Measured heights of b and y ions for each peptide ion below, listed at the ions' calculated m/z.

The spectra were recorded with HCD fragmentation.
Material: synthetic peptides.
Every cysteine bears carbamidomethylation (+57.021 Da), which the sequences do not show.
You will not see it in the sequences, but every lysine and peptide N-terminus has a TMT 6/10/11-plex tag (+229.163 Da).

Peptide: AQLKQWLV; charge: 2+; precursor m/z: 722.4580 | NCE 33
231.170 : 3 = y2
301.207 : 12 = b1
429.266 : 9 = b2
450.308 : 17 = b4²⁺
514.337 : 42 = b5²⁺
542.350 : 7 = b3
607.377 : 87 = b6²⁺
663.919 : 100 = b7²⁺
899.608 : 5 = b4
902.566 : 8 = y5
1015.650 : 4 = y6
1027.666 : 3 = b5
1143.709 : 6 = y7

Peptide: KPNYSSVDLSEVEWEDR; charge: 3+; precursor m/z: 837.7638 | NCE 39
175.119 : 67 = y1
290.146 : 26 = y2
294.218 : 20 = b1²⁺
342.744 : 3 = b2²⁺
399.766 : 19 = b3²⁺
419.188 : 5 = y3
481.297 : 21 = b4²⁺
524.813 : 34 = b5²⁺
568.329 : 35 = b6²⁺
587.428 : 35 = b1
605.268 : 30 = y4
617.863 : 13 = b7²⁺
675.377 : 100 = b8²⁺
731.919 : 12 = b9²⁺
734.310 : 9 = y5
775.435 : 12 = b10²⁺
833.379 : 16 = y6
839.956 : 18 = b11²⁺
954.012 : 5 = b13²⁺
962.421 : 8 = y7
1049.453 : 23 = y8
1162.537 : 26 = y9
1277.564 : 14 = y10
1376.633 : 4 = y11
1463.665 : 7 = y12
1550.697 : 6 = y13
1924.856 : 5 = y16

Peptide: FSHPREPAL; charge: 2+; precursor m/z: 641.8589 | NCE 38
203.139 : 14 = y2
300.192 : 38 = y3
377.239 : 40 = b1
427.745 : 75 = b5²⁺
464.271 : 53 = b2
492.267 : 50 = b6²⁺
540.793 : 15 = b7²⁺
576.312 : 23 = b8²⁺
601.330 : 100 = b3
682.388 : 75 = y6
819.447 : 23 = y7
906.479 : 34 = y8

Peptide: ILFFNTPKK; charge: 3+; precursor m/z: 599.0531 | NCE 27
343.254 : 55 = b1
376.276 : 10 = y1
415.797 : 77 = y3²⁺
456.338 : 28 = b2
466.321 : 26 = y4²⁺
523.342 : 29 = y5²⁺
596.876 : 50 = y6²⁺
603.407 : 23 = b3
670.411 : 64 = y7²⁺
710.442 : 13 = b8²⁺
726.953 : 100 = y8²⁺
750.475 : 16 = b4
830.586 : 18 = y3
864.518 : 10 = b5
965.566 : 18 = b6

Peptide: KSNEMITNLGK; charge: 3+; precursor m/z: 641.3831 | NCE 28
273.694 : 1 = y3²⁺
294.218 : 4 = b1²⁺
337.734 : 2 = b2²⁺
376.276 : 11 = y1
381.240 : 3 = y5²⁺
394.755 : 5 = b3²⁺
433.297 : 83 = y2
459.276 : 43 = b4²⁺
524.797 : 80 = b5²⁺
546.381 : 29 = y3
581.339 : 100 = b6²⁺
587.428 : 1 = b1
631.863 : 73 = b7²⁺
660.424 : 36 = y4
688.884 : 67 = b8²⁺
745.426 : 45 = b9²⁺
761.472 : 49 = y5
773.937 : 6 = b10²⁺
874.556 : 11 = y6
917.546 : 2 = b4
1005.596 : 6 = y7
1048.586 : 3 = b5
1134.639 : 2 = y8
1161.670 : 5 = b6

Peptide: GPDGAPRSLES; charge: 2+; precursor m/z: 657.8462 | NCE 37
235.092 : 1 = y2
287.192 : 17 = b1
384.244 : 2 = b2
440.746 : 9 = b7²⁺
484.262 : 4 = b8²⁺
499.271 : 100 = b3
514.754 : 2 = y10²⁺
540.804 : 3 = b9²⁺
556.293 : 4 = b4
605.325 : 27 = b10²⁺
627.330 : 27 = b5
688.362 : 4 = y6
759.400 : 3 = y7
816.421 : 99 = y8
931.448 : 7 = y9
1028.501 : 6 = y10

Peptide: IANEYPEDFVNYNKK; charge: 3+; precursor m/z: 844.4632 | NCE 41
343.254 : 55 = b1
367.270 : 3 = y2²⁺
376.276 : 28 = y1
414.291 : 33 = b2
424.292 : 4 = y3²⁺
505.824 : 7 = y4²⁺
528.334 : 44 = b3
562.845 : 9 = y5²⁺
612.379 : 5 = y6²⁺
657.377 : 100 = b4
685.913 : 11 = y7²⁺
733.534 : 12 = y2
743.427 : 3 = y8²⁺
820.440 : 56 = b5
847.577 : 14 = y3
856.475 : 10 = y10²⁺
938.006 : 1 = y11²⁺
1010.640 : 10 = y4
1046.536 : 3 = b7
1124.683 : 16 = y5
1161.562 : 23 = b8
1223.751 : 5 = y6
1308.631 : 5 = b9
1370.820 : 3 = y7
1407.699 : 1 = b10
1485.847 : 2 = y8
1521.742 : 2 = b11
1614.889 : 1 = y9
1711.942 : 3 = y10

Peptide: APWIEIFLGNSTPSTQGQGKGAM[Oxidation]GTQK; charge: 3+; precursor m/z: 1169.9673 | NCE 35
301.207 : 100 = b1
376.276 : 38 = y1
398.260 : 8 = b2
504.334 : 18 = y2
584.339 : 33 = b3
605.382 : 8 = y3
647.881 : 3 = y8²⁺
662.403 : 26 = y4
676.392 : 5 = y9²⁺
697.423 : 38 = b4
740.421 : 3 = y10²⁺
768.932 : 5 = y11²⁺
809.439 : 5 = y5
826.466 : 87 = b5
832.961 : 5 = y12²⁺
880.476 : 5 = y6
883.485 : 5 = y13²⁺
937.497 : 13 = y7
939.550 : 64 = b6
975.528 : 31 = y15²⁺
1026.051 : 5 = y16²⁺
1069.567 : 8 = y17²⁺
1086.619 : 54 = b7
1126.589 : 8 = y18²⁺
1155.100 : 13 = y19²⁺
1199.703 : 33 = b8
1211.642 : 8 = y20²⁺
1256.724 : 10 = b9
1285.176 : 10 = y21²⁺
1286.202 : 10 = b20²⁺
1314.713 : 3 = b21²⁺
1341.718 : 5 = y22²⁺
1351.777 : 8 = y9
1370.767 : 10 = b10
1406.239 : 3 = y23²⁺
1457.799 : 8 = b11
1536.857 : 8 = y11
1558.847 : 10 = b12